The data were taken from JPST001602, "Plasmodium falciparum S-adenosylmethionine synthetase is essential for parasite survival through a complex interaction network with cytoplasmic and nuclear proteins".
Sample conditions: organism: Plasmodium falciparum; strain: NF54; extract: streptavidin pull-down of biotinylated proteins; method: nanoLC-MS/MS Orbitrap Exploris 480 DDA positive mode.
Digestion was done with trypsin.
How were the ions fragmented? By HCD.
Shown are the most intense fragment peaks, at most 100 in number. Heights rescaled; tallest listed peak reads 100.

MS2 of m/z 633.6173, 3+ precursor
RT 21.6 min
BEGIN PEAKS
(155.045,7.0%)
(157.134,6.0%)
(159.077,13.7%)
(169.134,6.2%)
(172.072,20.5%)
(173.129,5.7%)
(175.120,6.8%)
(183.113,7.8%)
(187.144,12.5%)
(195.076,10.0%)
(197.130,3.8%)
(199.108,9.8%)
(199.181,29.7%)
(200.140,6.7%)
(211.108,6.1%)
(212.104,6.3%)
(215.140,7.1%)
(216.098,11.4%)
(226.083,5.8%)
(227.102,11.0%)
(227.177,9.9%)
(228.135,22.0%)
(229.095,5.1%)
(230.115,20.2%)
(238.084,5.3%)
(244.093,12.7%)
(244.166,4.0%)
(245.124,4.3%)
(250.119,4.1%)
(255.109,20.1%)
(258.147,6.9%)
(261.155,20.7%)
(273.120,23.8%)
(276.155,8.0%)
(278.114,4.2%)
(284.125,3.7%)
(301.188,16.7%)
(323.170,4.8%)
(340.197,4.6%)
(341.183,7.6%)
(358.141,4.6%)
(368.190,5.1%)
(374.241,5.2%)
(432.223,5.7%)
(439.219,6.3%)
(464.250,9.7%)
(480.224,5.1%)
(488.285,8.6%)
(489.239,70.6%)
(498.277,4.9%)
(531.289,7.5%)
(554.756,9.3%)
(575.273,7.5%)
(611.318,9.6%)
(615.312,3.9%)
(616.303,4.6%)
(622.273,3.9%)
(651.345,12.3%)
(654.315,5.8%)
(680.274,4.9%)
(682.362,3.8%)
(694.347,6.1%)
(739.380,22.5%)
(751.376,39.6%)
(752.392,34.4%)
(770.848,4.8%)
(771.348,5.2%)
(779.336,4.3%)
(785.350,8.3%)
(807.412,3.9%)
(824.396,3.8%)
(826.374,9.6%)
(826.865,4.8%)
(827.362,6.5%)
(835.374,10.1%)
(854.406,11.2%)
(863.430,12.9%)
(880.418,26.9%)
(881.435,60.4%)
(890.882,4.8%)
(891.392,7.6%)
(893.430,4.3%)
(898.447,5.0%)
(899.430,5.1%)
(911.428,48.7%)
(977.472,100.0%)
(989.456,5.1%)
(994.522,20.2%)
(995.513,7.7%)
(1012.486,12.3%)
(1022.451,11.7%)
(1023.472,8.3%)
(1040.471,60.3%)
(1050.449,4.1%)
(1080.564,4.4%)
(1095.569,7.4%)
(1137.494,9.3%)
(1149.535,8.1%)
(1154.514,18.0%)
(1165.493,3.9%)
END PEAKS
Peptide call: TQENNYHNLMNTYEK
Chance of being right: 0.90
Other candidates: none found
Molecular formula: C80H119N23O29S | Monoisotopic mass: 1897.8265 Da | Mass error: +1.9 ppm | Intensity explained: 14% | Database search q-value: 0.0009 | Neutral mass: 1897.830 Da | Order not fixed by the main ion series: T1-Q2, N4-Y6, N11-T12, E14-K15
Assigned peaks: 211.108 is y3-H2O 2+; 212.104 is b2-H2O; 230.115 is b2; 258.147 is y2-H2O; 276.155 is y2; 439.219 is y3; 575.273 is y9 2+; 654.315 is y5; 770.848 is y12 2+; 771.348 is y12 2+ 13C; 785.350 is y6; 826.374 is y13-H2O 2+; 826.865 is y13-NH3 2+; 827.362 is y13-NH3 2+ 13C; 835.374 is y13 2+; 880.418 is y7-H2O; 890.882 is y14-NH3 2+; 898.447 is y7; 1012.486 is y8; 1149.535 is y9
Looks chimeric with: SAMPEGYVQER/2 at m/z 633.79, with 159.077 is b2; 175.120 is y1; 432.223 is y3; 531.289 is y4; 751.376 is y6; 977.472 is y8